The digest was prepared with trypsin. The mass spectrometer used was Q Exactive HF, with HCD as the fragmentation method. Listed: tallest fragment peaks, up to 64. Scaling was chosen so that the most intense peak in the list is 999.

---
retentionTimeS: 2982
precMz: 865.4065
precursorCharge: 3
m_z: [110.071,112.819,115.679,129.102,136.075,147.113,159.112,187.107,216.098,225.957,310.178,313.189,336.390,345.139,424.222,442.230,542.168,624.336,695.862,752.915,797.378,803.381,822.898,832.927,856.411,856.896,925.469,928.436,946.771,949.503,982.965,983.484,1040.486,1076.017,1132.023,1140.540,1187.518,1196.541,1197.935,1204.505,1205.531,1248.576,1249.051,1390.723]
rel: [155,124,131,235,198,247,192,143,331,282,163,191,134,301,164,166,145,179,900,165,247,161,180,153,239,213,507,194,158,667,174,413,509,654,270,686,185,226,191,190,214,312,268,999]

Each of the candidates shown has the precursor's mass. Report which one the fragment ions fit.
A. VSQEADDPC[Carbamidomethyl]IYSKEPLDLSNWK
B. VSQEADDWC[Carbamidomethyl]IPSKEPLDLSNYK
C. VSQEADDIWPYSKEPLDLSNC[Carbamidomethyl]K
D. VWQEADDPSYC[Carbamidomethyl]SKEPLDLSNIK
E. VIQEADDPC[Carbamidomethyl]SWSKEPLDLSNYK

The answer is B. Number of matched b and y ions: 7 for A, 15 for B, 7 for C, 1 for D and 6 for E.

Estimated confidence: very strong
Identified fragments:
m/z 129.102: y1-H2O
m/z 136.075: Imm-Y
m/z 147.113: y1
m/z 159.112: a2
m/z 187.107: b2
m/z 216.098: int(SQ)
m/z 310.178: y2
m/z 313.189: int(PSK)
m/z 345.139: int(SQE)
m/z 424.222: y3
m/z 442.230: int(PSKE)
m/z 624.336: y5
m/z 695.862: y12 2+
m/z 803.381: y20 3+
m/z 925.469: y15 2+
m/z 928.436: b16 2+
m/z 949.503: y8
m/z 982.965: y16 2+
m/z 1040.486: y17 2+
m/z 1076.017: y18 2+
m/z 1132.023: y19-NH3 2+
m/z 1140.540: y19 2+
m/z 1204.505: b10
m/z 1390.723: y12